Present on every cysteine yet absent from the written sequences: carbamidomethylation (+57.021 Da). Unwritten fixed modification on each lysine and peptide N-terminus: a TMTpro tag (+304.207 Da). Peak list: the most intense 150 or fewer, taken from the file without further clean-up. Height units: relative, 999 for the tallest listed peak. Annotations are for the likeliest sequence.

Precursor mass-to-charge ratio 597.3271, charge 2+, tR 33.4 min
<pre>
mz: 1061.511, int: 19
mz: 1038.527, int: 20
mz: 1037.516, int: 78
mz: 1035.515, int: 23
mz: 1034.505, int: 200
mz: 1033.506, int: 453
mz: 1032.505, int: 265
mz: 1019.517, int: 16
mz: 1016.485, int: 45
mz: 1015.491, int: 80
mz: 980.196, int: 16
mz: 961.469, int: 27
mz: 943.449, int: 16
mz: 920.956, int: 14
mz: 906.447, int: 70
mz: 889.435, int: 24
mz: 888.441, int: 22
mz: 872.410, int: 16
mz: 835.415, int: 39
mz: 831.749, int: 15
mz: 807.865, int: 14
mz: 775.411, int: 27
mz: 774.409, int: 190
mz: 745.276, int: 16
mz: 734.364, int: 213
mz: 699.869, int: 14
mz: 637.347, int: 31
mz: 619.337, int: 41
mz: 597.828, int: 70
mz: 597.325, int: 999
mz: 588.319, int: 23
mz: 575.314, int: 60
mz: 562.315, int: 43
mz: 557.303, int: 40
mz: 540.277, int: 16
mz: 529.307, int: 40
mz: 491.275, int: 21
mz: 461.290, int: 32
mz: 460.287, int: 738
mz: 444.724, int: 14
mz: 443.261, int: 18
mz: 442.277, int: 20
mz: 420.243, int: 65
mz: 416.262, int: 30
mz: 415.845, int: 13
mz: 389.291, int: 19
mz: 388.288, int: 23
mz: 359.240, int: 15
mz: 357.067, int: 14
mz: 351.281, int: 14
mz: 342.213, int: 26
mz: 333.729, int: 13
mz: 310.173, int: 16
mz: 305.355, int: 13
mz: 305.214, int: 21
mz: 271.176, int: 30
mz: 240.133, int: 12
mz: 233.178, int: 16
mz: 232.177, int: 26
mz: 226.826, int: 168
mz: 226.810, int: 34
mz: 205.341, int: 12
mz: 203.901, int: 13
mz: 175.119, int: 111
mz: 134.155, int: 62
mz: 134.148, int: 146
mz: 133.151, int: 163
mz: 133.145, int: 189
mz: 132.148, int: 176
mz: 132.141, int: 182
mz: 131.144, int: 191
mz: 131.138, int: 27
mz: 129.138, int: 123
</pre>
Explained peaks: 597.33 precursor 2+; 460.29 y4; 734.36 b5; 131.14 tag reporter; 774.41 y8; 133.15 tag reporter; 132.14 tag reporter; 132.15 tag reporter; 133.15 tag reporter; 134.15 tag reporter; 129.14 tag reporter; 175.12 y1; 906.45 b7; 597.83 precursor 2+ iso1; 420.24 b1; 134.16 tag reporter; 575.31 y5; 562.32 b3; 619.34 b4; 557.30 y5-H2O; 835.42 b6; 461.29 y4 iso1; 271.18 y2-NH3; 131.14 tag reporter; 775.41 y8 iso1; 342.21 y3-NH3; 588.32 precursor-H2O 2+; 888.44 b7-H2O; 491.28 b2; 305.21 whole tag; 442.28 y4-H2O; 443.26 y4-NH3; 359.24 y3
Peptide matches: {"DAAGN(deam)TALR": "near certain"}
PTMs: deamidation on N5
Calculated monoisotopic mass: 1192.6373 Da
Neutral mass: 1192.640 Da

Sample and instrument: The proteins had been digested by trypsin. The mass spectrometer used for acquisition was Orbitrap Fusion Lumos.